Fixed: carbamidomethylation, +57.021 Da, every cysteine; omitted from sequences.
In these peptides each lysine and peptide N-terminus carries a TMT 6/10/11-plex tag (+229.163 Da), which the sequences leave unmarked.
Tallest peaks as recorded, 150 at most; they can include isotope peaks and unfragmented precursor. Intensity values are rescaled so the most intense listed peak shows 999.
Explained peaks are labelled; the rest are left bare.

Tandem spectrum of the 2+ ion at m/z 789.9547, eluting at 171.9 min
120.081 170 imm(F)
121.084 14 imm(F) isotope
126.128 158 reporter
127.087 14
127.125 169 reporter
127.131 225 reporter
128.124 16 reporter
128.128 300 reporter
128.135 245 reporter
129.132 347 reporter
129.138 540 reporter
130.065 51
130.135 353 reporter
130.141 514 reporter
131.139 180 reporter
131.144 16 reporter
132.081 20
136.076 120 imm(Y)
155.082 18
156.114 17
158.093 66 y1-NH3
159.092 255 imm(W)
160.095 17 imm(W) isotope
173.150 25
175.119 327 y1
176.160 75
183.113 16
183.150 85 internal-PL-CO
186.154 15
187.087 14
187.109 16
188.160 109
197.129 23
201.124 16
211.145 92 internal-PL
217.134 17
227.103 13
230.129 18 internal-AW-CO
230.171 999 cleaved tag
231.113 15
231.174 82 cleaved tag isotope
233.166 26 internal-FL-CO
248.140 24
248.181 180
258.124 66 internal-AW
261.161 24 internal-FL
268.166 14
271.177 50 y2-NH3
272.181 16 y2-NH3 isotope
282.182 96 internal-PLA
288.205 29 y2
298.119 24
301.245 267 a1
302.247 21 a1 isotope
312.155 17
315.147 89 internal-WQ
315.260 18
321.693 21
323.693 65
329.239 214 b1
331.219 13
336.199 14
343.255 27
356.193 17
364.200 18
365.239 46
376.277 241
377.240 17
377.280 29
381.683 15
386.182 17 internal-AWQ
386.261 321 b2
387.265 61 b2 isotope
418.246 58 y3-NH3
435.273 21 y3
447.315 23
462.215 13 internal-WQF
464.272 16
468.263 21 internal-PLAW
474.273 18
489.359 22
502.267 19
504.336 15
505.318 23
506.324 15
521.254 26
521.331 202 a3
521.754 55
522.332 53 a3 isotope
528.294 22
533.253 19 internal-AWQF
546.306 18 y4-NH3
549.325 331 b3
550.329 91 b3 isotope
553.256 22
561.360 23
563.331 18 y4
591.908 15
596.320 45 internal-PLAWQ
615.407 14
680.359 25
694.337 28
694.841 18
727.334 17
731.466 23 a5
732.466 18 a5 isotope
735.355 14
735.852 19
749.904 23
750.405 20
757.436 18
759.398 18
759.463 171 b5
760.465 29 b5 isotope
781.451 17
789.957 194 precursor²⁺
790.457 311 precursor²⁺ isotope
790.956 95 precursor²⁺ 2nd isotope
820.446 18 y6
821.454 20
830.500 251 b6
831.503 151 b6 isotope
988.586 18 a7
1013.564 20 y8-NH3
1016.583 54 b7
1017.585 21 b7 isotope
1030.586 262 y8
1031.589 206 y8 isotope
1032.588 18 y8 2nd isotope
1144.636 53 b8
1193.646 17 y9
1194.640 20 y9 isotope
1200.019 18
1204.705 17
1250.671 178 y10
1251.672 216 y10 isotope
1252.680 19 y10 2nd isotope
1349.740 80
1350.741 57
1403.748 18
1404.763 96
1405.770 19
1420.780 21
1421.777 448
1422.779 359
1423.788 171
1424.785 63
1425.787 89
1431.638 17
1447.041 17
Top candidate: VGYPLAWQFLR
How sure: near certain, 99%
Close rivals: nothing close
Calculated mass: 1577.8921 Da
Precursor error: +1.7 ppm
Intensity explained: 75%
Cleavages seen: 9 of 10
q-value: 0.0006
Protein: Endoplasmic reticulum aminopeptidase 1 (ERAP1, Q9NZ08)
Organism: Homo sapiens
Measured neutral mass: 1577.895 Da

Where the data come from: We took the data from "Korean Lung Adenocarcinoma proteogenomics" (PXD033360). The sample material stems from Homo sapiens. The sample: material: lung tissue; clinical group: never-smoker lung adenocarcinoma without EGFR or ALK alteration; extract: tryptic peptides, high-pH reversed-phase fraction, global proteome; fraction: 4. The enzyme used for digestion was trypsin. Instrument: Q Exactive (fragmentation by HCD).